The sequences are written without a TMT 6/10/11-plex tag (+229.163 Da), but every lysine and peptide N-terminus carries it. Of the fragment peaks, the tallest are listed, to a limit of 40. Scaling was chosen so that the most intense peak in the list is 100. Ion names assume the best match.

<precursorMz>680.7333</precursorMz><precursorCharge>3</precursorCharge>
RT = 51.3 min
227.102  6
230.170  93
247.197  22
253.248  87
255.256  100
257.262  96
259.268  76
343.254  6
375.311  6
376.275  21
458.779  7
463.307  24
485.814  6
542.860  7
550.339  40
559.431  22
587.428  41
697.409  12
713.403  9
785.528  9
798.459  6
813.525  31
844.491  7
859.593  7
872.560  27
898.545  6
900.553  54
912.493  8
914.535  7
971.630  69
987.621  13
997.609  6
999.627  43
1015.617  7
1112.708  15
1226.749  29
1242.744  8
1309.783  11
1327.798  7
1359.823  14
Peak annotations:
  376.275 y1
  463.307 y2
  550.339 y3
  697.409 y4
  798.459 y5
  912.493 y6
  587.428 b1
  458.779 b4(2+)
  1015.617 b5
  1242.744 b7
  898.545 b4-18
  997.609 b5-18
  559.431 a1
  987.621 a5
  230.170 cleaved tag
Best candidate: KP(ox)ESVLNTFSSK (45%)

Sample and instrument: The sample was taken from Lathyrus oleraceus subsp. oleraceus. The sample was digested using trypsin. Spectrometer: Q Exactive.